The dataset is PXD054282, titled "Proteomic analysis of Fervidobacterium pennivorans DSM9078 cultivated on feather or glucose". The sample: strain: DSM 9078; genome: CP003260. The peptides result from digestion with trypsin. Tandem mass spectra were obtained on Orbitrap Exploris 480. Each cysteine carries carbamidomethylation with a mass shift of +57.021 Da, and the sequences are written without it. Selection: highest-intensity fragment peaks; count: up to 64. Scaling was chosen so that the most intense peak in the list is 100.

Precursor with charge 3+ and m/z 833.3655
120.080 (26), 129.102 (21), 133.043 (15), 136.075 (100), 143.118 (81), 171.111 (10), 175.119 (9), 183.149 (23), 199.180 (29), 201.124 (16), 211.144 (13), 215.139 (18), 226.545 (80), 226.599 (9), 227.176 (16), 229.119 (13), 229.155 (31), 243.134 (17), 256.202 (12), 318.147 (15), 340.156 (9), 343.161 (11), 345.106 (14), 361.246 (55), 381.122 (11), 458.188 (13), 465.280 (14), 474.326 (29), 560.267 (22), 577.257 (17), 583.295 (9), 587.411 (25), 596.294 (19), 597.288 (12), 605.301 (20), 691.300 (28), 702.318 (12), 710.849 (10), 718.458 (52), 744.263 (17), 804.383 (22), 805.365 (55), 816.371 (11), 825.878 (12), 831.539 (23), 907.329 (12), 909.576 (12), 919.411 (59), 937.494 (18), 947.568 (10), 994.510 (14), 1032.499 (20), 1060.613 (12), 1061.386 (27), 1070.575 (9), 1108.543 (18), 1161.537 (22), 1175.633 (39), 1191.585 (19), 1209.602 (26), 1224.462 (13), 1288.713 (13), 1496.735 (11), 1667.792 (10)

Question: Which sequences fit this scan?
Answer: YGCFTDYPGYLEIDLNSNNDK
Confidence: 99%

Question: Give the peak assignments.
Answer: 136.075 is imm(Y); 919.411 is y8; 691.300 is y6; 120.080 is imm(F); 804.383 is y7; 560.267 is PGYLE internal; 1161.537 is y10; 129.102 is y1-H2O; 1032.499 is y9; 744.263 is b6; 577.257 is y5; 318.147 is YPG internal; 133.043 is imm(C(cam)); 1224.462 is b10; 907.329 is b7; 343.161 is DLN internal; 381.122 is b3

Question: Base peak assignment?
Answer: The ion imm(Y) accounts for m/z 136.075: the immonium ion of tyrosine.

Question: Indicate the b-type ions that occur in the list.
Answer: b3, b6, b7 and b10.